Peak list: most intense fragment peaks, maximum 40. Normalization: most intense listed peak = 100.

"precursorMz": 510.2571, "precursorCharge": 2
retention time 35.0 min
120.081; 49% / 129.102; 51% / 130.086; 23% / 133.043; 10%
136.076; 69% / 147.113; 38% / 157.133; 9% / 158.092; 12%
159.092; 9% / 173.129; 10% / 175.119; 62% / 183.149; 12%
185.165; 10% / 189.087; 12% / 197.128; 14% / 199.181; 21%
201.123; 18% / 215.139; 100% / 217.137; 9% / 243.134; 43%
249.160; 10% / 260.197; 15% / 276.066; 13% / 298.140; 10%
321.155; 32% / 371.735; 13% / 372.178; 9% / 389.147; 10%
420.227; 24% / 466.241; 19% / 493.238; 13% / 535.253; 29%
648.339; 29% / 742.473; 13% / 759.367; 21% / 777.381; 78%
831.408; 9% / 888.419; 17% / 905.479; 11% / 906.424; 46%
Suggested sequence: LEELDC(cam)IK [confident]
Calculated monoisotopic mass: 1018.5005 Da | Backbone bonds with an ion: 7 of 7 | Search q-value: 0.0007 | Precursor neutral mass: 1018.500 Da
Assignments: 129.102 [y1-18], 130.086 [y1-17], 133.043 [imm C(cam)], 147.113 [y1], 215.139 [a2], 243.134 [b2], 260.197 [y2], 276.066 [int. DC(cam)], 372.178 [b3], 389.147 [int. LDC(cam)], 420.227 [y3], 535.253 [y4], 648.339 [y5], 759.367 [y6-18], 777.381 [y6], 888.419 [y7-18], 906.424 [y7]

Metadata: Sample details: organism: Metallosphaera javensis and Candidatus Micrarchaeota ARM-1; material: whole cells; treatment: co-culture with symbiont ARM-1. Peptides were produced with trypsin as the protease. Acquisition details: instrument Orbitrap Exploris 480, fragmentation HCD.